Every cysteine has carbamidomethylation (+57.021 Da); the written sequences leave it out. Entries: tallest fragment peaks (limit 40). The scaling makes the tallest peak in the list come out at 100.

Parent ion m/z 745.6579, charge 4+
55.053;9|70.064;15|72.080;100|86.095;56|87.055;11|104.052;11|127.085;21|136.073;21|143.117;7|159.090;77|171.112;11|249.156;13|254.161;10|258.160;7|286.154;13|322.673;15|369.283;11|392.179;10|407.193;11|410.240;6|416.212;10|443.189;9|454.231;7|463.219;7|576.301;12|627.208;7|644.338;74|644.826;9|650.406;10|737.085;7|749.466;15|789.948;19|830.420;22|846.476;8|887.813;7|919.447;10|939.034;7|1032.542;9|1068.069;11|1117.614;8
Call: YLDALK[+43.0058]VAGENAIPRPVTVVWPQQSGK, 40%
Measured neutral mass: 2978.602 Da
Fragment matches:
55.053;9 ?|70.064;15 imm. P|72.080;100 imm. V|86.095;56 imm. L/I|87.055;11 imm. N|104.052;11 ?|127.085;21 ?|136.073;21 imm. Y|143.117;7 int(VA-CO)|159.090;77 imm. W|171.112;11 int(VA)|249.156;13 a2|254.161;10 int(PR)|258.160;7 int(VW-CO)|286.154;13 int(VW)|322.673;15 y6 2+|369.283;11 ?|392.179;10 b3|407.193;11 y7-NH3 2+|410.240;6 ?|416.212;10 ?|443.189;9 ?|454.231;7 ?|463.219;7 b4|576.301;12 b5|627.208;7 ?|644.338;74 y6|644.826;9 b12 2+|650.406;10 ?|737.085;7 ?|749.466;15 ?|789.948;19 y14 2+|830.420;22 y7|846.476;8 b7|887.813;7 ?|919.447;10 ?|939.034;7 y17 2+|1032.542;9 ?|1068.069;11 ?|1117.614;8 ?

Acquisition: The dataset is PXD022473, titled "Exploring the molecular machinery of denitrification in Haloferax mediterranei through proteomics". The sample derives from Haloferax mediterranei ATCC 33500. Experimental condition: strain: R-4 (ATCC 33500); material: membrane fraction (detergent micelles); genotype: wild type; treatment: anaerobic with 50 mM nitrate (denitrifying); time: 6 days anaerobic incubation; medium: 20% salt water with 0.5% yeast extract; extract: Triton X-100 solubilised membrane proteins; method: reversed-phase peptide LC, positive ESI QTOF, Auto MS/MS. The proteins were cleaved with trypsin. Fragmentation = CID.